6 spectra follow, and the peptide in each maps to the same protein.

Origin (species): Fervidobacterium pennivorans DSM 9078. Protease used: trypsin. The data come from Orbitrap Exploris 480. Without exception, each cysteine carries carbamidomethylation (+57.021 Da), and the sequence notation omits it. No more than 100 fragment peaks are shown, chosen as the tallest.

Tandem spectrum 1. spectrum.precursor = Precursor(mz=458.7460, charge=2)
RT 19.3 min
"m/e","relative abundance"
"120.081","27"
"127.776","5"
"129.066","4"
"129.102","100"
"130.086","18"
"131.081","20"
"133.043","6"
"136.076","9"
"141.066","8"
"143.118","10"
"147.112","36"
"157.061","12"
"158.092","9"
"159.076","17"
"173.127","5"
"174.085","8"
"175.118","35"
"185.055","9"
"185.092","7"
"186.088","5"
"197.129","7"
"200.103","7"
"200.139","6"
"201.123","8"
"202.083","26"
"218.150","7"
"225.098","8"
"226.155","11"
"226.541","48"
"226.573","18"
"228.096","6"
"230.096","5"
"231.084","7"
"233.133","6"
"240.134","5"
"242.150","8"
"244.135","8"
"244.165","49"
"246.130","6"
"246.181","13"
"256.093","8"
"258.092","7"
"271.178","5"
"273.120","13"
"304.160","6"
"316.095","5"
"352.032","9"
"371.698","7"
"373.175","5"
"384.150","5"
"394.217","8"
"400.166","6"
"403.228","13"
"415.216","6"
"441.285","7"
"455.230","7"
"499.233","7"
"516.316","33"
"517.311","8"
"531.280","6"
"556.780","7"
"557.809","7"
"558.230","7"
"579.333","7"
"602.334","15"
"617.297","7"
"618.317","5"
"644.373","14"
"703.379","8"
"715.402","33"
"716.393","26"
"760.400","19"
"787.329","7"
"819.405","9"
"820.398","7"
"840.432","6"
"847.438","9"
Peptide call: SNAQLVER (99%)
Interpreted peaks:
175.118,y1
304.160,y2
403.228,y3
516.316,y4
644.373,y5
715.402,y6
202.083,b2
273.120,b3
158.092,y1-NH3
185.055,b2-NH3
256.093,b3-NH3
384.150,b4-NH3
174.085,a2
Likely interfering peptide: ASGTCVVPK (2+, m/z 459.74): y1 147.112, b2 159.076, y2 244.165, y5 602.334, y6 703.379, y7 760.400, y8 847.438

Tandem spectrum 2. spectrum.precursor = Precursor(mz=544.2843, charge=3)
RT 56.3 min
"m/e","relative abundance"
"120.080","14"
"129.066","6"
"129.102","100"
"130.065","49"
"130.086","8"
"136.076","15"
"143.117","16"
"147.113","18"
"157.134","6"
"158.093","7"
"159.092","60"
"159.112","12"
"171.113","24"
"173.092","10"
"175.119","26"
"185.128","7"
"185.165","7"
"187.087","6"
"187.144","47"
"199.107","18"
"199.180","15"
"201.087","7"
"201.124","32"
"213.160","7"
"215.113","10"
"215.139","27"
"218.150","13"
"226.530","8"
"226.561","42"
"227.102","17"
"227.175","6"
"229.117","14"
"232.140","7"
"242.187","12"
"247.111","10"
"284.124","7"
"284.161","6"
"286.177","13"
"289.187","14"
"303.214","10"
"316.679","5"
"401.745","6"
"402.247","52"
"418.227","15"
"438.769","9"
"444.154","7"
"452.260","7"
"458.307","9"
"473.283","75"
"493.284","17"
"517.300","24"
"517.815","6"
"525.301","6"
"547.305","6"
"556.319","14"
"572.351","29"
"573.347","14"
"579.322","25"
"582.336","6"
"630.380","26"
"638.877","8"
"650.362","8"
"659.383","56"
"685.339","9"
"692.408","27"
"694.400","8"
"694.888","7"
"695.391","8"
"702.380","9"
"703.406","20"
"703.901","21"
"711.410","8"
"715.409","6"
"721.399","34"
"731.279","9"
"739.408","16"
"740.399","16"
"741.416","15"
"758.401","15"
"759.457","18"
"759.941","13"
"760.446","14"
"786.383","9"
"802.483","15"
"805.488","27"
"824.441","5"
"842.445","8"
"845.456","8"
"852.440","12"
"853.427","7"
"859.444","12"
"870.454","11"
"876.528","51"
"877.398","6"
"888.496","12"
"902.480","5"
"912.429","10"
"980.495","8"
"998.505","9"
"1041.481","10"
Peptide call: KIPEGCTWSVAGIGR (99%)
Interpreted peaks:
175.119,y1
232.140,y2
402.247,y4
473.283,y5
572.351,y6
659.383,y7
845.456,y8
242.187,b2
525.301,b5
685.339,b6
786.383,b7
158.093,y1-NH3
215.113,y2-NH3
1041.481,b9-H2O
284.124,int(PEG)
444.154,int(PEGC)
731.279,int(PEGCTW)
159.092,imm(W)
Likely interfering peptide: EAIRPTAMQIVEAAK (3+, m/z 543.30): y1 147.113, b2 201.087, y2 218.150, y3 289.187, y4 418.227, y5 517.300, y6 630.380, b7 739.408, b8 870.454, b9 998.505

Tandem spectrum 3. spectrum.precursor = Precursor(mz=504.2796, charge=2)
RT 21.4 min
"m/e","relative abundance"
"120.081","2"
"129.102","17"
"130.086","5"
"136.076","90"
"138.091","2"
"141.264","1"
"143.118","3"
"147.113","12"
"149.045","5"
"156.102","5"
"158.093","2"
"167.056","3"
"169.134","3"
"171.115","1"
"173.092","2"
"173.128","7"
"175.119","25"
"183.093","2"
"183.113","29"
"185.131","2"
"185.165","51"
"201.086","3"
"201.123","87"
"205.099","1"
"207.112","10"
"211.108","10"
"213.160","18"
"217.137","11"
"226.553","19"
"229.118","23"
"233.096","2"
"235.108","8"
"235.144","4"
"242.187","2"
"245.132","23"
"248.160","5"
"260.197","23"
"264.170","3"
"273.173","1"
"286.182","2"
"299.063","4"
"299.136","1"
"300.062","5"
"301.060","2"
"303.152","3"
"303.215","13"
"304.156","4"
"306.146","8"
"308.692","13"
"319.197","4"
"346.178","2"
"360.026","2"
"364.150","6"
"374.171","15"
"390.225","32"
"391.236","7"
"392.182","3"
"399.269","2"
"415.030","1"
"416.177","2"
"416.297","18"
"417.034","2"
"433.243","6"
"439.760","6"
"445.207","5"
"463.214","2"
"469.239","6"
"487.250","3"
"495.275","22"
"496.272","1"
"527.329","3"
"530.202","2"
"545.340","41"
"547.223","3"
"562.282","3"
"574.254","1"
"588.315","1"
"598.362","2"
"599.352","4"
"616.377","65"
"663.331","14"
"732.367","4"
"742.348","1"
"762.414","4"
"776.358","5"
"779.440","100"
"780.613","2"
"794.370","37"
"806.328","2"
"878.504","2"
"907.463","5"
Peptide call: EVYAEIKR (99%)
Interpreted peaks:
175.119,y1
303.215,y2
416.297,y3
545.340,y4
273.173,y4++
616.377,y5
308.692,y5++
779.440,y6
390.225,y6++
878.504,y7
439.760,y7++
229.118,b2
392.182,b3
463.214,b4
158.093,y1-NH3
399.269,y3-NH3
527.329,y4-H2O
264.170,y4-H2O++
598.362,y5-H2O
599.352,y5-NH3
762.414,y6-NH3
211.108,b2-H2O
374.171,b3-H2O
445.207,b4-H2O
574.254,b5-H2O
201.123,a2
495.275,precursor-H2O++
173.092,int(AE-CO)
201.086,int(AE)
207.112,int(YA-CO)
235.108,int(YA)
242.187,int(IK)
364.150,int(YAE)
136.076,imm(Y)
Likely interfering peptide: VIMTENATK (2+, m/z 503.77): y1 147.113, b2 213.160, y2 248.160, y3 319.197, y4 433.243, y5 562.282, y6 663.331, y7 794.370

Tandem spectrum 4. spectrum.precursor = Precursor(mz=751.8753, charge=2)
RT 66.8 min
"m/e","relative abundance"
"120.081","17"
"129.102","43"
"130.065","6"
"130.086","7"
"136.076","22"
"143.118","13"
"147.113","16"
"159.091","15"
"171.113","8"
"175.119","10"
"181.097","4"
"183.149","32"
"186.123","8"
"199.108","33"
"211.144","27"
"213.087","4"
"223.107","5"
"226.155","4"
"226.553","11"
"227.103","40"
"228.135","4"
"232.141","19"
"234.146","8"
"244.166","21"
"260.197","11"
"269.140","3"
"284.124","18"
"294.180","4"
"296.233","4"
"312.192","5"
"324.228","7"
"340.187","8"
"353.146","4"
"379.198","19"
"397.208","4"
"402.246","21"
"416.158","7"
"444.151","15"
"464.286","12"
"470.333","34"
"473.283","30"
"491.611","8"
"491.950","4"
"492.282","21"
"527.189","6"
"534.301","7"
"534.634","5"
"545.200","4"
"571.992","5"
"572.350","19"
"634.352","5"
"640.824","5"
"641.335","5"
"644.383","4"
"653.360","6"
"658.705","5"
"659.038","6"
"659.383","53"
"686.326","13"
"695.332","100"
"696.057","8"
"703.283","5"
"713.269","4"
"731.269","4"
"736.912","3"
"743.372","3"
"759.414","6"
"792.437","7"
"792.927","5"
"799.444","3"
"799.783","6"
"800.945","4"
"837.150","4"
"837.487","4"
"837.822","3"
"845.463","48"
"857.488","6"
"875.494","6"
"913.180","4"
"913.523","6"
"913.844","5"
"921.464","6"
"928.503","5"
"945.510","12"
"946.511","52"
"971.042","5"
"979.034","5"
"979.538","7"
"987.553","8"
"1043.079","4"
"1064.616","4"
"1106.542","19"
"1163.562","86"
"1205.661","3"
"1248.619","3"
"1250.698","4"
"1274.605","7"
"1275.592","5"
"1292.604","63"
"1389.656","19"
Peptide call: IPEGCTWSVAGIGR (99%)
Interpreted peaks:
175.119,y1
232.141,y2
402.246,y4
473.283,y5
572.350,y6
659.383,y7
845.463,y8
946.511,y9
1106.542,y10
1163.562,y11
1292.604,y12
1389.656,y13
695.332,y13++
211.144,b2
340.187,b3
397.208,b4
928.503,y9-H2O
1274.605,y12-H2O
686.326,y13-H2O++
379.198,b4-H2O
183.149,a2
312.192,a3
143.118,int(VA-CO)
171.113,int(VA)
199.108,int(PE-CO)
227.103,int(PE)
228.135,int(VAG)
284.124,int(PEG)
444.151,int(PEGC)
545.200,int(PEGCT)
159.091,imm(W)

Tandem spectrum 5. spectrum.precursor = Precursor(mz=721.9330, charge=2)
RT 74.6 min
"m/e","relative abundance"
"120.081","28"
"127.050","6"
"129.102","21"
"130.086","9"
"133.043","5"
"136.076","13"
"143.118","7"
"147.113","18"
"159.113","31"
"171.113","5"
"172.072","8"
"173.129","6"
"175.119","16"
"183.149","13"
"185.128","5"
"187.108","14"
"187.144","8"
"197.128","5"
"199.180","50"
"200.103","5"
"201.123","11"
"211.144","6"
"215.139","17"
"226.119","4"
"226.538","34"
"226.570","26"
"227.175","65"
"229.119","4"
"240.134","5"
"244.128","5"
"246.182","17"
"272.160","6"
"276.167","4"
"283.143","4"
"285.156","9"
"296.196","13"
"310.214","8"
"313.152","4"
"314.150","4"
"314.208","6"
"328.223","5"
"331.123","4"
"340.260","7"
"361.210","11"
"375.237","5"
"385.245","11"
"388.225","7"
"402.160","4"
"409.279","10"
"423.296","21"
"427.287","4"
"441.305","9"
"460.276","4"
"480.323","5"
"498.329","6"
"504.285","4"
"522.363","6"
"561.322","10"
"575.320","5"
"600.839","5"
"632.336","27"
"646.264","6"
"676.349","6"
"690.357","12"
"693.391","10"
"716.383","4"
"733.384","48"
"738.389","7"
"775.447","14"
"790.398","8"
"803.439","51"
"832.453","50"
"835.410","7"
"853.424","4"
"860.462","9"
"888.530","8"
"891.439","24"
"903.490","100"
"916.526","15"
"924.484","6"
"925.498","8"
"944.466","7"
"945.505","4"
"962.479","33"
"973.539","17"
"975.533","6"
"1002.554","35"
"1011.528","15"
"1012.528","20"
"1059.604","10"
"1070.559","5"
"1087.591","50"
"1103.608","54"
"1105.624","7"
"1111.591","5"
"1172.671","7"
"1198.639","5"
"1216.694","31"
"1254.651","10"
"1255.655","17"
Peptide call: LIITVAVTGAEVTR (99%)
Interpreted peaks:
175.119,y1
276.167,y2
375.237,y3
575.320,y5
632.336,y6
733.384,y7
832.453,y8
903.490,y9
1002.554,y10
1103.608,y11
1216.694,y12
227.175,b2
340.260,b3
441.305,b4
423.296,b4-H2O
522.363,b5-H2O
199.180,a2
272.160,int(TVA)
296.196,int(ITV-H2O)
310.214,int(IIT-H2O)
314.208,int(ITV)
328.223,int(IIT)
385.245,int(ITVA)
Likely interfering peptide: ISRFEGLIGNIATNDTVDVK (3+, m/z 721.39): y1 147.113, b2 201.123, y2 246.182, y3 361.210, y4 460.276, y5 561.322, y6 676.349, b6 690.357, y7 790.398, b7 803.439, y8 891.439, b8 916.526, y9 962.479, b10 1087.591

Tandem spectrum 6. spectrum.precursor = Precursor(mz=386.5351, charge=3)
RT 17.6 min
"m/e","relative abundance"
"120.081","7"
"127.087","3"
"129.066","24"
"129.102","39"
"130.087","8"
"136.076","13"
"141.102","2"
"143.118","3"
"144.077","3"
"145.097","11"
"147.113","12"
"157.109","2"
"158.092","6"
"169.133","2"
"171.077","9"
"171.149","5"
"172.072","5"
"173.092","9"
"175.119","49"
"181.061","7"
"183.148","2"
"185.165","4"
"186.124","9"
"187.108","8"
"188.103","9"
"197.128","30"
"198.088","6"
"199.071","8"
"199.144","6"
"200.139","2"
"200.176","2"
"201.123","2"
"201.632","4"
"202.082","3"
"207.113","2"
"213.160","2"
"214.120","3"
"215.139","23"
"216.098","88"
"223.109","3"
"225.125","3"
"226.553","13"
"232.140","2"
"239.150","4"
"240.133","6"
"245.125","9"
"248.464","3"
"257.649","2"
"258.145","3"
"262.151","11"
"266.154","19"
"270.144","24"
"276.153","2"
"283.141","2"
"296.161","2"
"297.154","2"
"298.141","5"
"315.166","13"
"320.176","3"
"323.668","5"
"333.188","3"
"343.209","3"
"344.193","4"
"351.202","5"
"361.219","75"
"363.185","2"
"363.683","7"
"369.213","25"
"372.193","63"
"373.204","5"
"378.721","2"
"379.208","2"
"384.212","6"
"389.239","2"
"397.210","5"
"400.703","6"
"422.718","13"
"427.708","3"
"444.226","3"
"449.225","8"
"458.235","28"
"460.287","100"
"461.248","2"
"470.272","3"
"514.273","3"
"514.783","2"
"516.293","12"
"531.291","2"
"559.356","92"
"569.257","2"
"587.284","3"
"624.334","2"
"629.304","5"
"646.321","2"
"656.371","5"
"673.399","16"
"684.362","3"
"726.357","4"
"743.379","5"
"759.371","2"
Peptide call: EIATPDEARR (99%)
Interpreted peaks:
175.119,y1
201.632,y3++
266.154,y4++
646.321,y5
323.668,y5++
743.379,y6
372.193,y6++
422.718,y7++
458.235,y8++
514.783,y9++
157.109,y1-H2O
158.092,y1-NH3
514.273,y4-NH3
629.304,y5-NH3
726.357,y6-NH3
363.185,y6-H2O++
363.683,y6-NH3++
449.225,y8-H2O++
225.125,b2-H2O
296.161,b3-H2O
397.210,b4-H2O
215.139,a2
270.144,int(ATP)

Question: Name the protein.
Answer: 3-keto-5-aminohexanoate cleavage protein (Ferpe_0539, H9UAY4).

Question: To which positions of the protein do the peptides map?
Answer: LIITVAVTGAEVTR (4-17), EVYAEIKR (61-68), KIPEGCTWSVAGIGR (190-204), IPEGCTWSVAGIGR (191-204), SNAQLVER (238-245), EIATPDEARR (256-265).

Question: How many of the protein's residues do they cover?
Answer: Covered residues: 55/272 (20%).